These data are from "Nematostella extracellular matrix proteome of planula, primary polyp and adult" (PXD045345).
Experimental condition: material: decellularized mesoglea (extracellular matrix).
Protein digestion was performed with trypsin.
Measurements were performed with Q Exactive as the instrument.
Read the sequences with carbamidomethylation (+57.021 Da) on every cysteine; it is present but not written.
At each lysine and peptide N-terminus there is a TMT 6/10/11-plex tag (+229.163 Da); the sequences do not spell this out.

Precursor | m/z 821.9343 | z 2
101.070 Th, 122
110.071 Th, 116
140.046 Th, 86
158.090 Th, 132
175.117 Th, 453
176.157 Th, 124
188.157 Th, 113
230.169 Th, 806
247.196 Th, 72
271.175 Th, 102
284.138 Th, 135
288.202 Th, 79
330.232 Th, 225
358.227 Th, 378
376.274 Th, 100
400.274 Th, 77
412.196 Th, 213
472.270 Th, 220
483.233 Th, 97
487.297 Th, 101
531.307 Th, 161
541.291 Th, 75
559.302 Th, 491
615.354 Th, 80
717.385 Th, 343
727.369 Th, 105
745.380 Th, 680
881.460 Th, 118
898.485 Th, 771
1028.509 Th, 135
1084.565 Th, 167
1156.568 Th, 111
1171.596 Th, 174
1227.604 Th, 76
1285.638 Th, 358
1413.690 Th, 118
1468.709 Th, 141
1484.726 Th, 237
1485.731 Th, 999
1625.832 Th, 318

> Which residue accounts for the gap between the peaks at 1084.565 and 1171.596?
Difference 87.031, in line with serine (S) (residue mass 87.032).

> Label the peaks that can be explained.
101.070: immonium Q, 158.090: y1-17, 175.117: y1, 230.169: tag ion, 271.175: y2-17, 284.138: internal WP, 288.202: y2, 330.232: a1, 358.227: b1, 412.196: internal PWQ, 472.270: b2, 483.233: internal PWQA, 487.297: y4, 531.307: a3, 541.291: b3-18, 559.302: b3, 615.354: y5, 717.385: a4, 727.369: b4-18, 745.380: b4, 881.460: y7-17, 898.485: y7, 1028.509: b6, 1084.565: y8, 1156.568: b7, 1171.596: y9, 1227.604: b8, 1285.638: y10

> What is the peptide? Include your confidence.
QNSWPWQAQLR, 99%

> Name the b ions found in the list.
b1, b2, b3, b4, b6, b7 and b8.